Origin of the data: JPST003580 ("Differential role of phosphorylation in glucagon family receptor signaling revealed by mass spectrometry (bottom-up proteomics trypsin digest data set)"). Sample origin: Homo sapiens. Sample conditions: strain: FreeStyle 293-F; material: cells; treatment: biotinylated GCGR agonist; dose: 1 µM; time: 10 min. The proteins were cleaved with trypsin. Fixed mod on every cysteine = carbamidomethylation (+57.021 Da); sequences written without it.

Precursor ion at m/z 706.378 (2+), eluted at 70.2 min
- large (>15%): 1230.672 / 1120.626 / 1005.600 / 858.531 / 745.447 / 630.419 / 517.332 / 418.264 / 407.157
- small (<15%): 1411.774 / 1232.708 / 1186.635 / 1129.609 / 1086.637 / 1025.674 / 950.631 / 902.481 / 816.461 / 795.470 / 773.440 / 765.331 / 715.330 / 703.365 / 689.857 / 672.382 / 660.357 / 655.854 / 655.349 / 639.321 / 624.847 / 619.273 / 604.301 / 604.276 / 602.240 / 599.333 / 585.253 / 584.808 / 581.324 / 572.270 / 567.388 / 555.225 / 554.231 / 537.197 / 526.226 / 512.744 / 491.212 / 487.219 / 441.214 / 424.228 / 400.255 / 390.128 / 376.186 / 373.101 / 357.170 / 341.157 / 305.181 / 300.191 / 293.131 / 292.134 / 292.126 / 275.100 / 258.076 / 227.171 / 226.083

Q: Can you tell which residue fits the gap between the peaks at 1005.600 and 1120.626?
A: Between the peaks lies a gap of 115.026, matching aspartate (D), for which the residue mass is 115.027.

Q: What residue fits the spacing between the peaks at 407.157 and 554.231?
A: It works out to 147.074, which fits phenylalanine (F) (residue mass 147.068).

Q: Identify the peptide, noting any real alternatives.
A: YQDFLDIVLSAK (confidence 99%)

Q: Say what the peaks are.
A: 275.100 is b2-NH3 | 292.126 is b2 | 300.191 is internal VLS | 305.181 is y3 | 376.186 is internal DFL | 390.128 is b3-NH3 | 400.255 is y4-H2O | 407.157 is b3 | 418.264 is y4 | 491.212 is internal DFLD | 517.332 is y5 | 537.197 is b4-NH3 | 554.231 is b4 | 624.847 is y11++ | 630.419 is y6 | 745.447 is y7 | 858.531 is y8 | 1005.600 is y9 | 1120.626 is y10 | 1230.672 is y11-H2O

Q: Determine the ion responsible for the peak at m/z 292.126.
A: It is b2 at m/z 292.126: the first 2 residues (YQ), charge 1+.